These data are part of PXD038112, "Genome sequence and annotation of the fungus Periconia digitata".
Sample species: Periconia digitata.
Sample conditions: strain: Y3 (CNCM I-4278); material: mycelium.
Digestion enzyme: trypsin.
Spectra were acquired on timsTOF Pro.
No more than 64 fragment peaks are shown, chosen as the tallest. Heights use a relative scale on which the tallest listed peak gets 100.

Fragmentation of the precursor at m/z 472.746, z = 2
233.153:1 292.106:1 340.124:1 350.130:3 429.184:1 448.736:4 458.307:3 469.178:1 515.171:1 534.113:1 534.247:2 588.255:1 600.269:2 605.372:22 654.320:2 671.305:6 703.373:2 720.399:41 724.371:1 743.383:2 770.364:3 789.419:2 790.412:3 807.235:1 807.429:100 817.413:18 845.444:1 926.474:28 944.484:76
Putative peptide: HSDFLAVR, 99%
Mods: none; Calculated monoisotopic mass: 943.4876 Da; Cleavages seen: 7 of 7; From protein: Septin-type G domain-containing protein (PDIGIT_LOCUS3122, A0A9W4U9E9); Location: 253-260; Observed mass: 943.477 Da; Order not fixed by the main ion series: none
Fragment assignments: b3 (340.12), internal SDF (350.13), y4 (458.31), b4-H2O (469.18), b5 (600.27), y5 (605.37), b6 (671.31), y6-NH3 (703.37), y6 (720.40), b7 (770.36), y7-H2O (789.42), y7-NH3 (790.41), y7 (807.43), prec (944.48)